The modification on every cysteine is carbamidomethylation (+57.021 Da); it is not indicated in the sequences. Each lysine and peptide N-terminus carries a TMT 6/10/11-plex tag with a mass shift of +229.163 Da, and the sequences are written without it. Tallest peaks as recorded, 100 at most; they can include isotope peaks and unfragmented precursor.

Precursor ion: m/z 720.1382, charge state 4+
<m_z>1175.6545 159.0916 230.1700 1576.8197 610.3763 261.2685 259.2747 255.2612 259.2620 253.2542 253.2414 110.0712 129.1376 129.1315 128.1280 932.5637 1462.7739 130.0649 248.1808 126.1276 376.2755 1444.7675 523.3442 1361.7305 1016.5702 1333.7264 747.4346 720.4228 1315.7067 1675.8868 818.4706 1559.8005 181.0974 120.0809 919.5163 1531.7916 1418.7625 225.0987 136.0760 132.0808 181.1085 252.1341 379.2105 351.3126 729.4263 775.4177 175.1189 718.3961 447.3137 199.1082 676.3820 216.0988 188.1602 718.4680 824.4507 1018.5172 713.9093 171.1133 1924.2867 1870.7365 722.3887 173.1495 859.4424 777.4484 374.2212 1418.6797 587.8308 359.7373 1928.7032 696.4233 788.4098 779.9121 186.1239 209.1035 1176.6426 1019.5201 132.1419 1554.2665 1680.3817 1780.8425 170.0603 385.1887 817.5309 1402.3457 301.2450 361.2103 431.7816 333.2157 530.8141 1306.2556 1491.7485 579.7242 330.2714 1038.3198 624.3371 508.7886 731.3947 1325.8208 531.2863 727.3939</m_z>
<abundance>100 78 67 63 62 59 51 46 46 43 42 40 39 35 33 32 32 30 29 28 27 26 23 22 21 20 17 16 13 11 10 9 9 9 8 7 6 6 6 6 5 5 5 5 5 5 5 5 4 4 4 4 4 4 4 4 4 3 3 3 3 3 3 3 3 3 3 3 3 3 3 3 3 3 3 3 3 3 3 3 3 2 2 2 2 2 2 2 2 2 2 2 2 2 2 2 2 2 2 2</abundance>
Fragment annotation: y1+ +K 376.2755 | y2+ +F 523.3442 | y3+ +S 610.3763 | y4+ +H 747.4346 | y4++ 374.2212 | y5+ +A 818.4706 | y6+ +T 919.5163 | y7+ +P 1016.5702 | y7++ 508.7886 | b1+ +M 361.2103 | b2+ +K 718.4680 | b2++ 359.7373 | b3+ +V 817.5309 | b4+ +D 932.5637 | b5++ +Q 530.8141 | b6+ +D 1175.6545 | b7+ +W 1361.7305 | b8+ +T 1462.7739 | b9+ +N 1576.8197 | b10+ +V 1675.8868 | y4-H2O+ 729.4263 | b8-H2O+ 1444.7675 | b9-NH3+ 1559.8005 | b9-H2O++ 779.9121 | a1+ 333.2157 | a7+ 1333.7264 | int. PT-CO 171.1133 | int. PT-H2O 181.0974 | int. AH-CO 181.1085 | int. PT 199.1082 | int. AH 209.1035 | int. TN 216.0988 | int. HS 225.0987 | int. WPT 385.1887 | immonium H 110.0712 | immonium F 120.0809 | immonium W 159.0916 | whole tag 230.1700 | tag reporter 126.1276 | tag reporter 128.1280 | tag reporter 129.1315 | tag reporter 129.1376
Best candidate: MKVDQDWTNVWPTAHSFK
ID confidence: 0.99
Chemical formula: C124[13C]12H204N29[15N]3O34S | Calculated monoisotopic mass: 2876.5252 Da | Backbone bonds with an ion: 17 of 17 | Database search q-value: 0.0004 | Neutral mass: 2876.524 Da | Stretches of unproven order: none

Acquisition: The origin of the sample is Mytilus galloprovincialis. The proteins were cleaved with trypsin. Acquisition was done on LTQ Orbitrap Elite.